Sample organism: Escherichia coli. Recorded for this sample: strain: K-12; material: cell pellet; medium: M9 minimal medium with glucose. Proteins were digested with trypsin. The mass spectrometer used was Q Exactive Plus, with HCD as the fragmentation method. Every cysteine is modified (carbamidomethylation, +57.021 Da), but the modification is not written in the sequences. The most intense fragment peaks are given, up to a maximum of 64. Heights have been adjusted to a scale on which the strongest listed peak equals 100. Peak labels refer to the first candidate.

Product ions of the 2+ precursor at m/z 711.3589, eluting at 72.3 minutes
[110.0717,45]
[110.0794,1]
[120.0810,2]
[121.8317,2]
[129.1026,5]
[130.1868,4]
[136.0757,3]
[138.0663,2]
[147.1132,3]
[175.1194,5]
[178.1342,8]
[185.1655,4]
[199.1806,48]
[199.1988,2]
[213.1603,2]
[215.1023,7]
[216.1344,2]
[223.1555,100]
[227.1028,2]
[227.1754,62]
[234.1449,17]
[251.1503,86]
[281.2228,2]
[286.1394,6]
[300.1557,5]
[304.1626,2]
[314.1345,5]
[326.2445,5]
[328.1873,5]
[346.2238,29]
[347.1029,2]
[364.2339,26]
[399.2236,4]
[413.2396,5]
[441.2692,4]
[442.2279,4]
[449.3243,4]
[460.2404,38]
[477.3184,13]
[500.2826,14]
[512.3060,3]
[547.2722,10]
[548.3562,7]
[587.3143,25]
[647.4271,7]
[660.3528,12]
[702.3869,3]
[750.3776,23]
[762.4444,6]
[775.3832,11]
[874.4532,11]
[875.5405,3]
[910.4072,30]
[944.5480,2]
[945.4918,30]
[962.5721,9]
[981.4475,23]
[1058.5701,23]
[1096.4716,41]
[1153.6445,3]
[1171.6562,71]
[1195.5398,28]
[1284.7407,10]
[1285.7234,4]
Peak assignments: 175.12 = y1+, 304.16 = y2+, 500.28 = y4+, 587.31 = y5+, 750.38 = y6+, 910.41 = y7+, 981.45 = y8+, 1096.47 = y9+, 1195.54 = y10+, 227.18 = b2+, 326.24 = b3+, 441.27 = b4+, 512.31 = b5+, 199.18 = a2+, 286.14 = int VDA, 328.19 = int LVD, 347.10 = int DAC, 399.22 = int LVDA, 136.08 = imm. Y
Match: LLVDACYSPVER (0.99)
Explained intensity: 34%
Cleavages seen: 9 of 11
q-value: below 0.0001
Neutral mass: 1420.703 Da
Residues whose order the peaks leave open: P9-V10
Probable co-eluting peptide: HILIAVDLSPESK, charge 2, m/z 711.40; its peaks: 147.11 = y1+, 234.14 = y2+, 251.15 = b2+, 364.23 = b3+, 460.24 = y4+, 477.32 = b4+, 547.27 = y5+, 548.36 = b5+, 647.43 = b6+, 660.35 = y6+, 775.38 = y7+, 874.45 = y8+, 875.54 = b8+, 945.49 = y9+, 962.57 = b9+, 1058.57 = y10+, 1171.66 = y11+, 1284.74 = y12+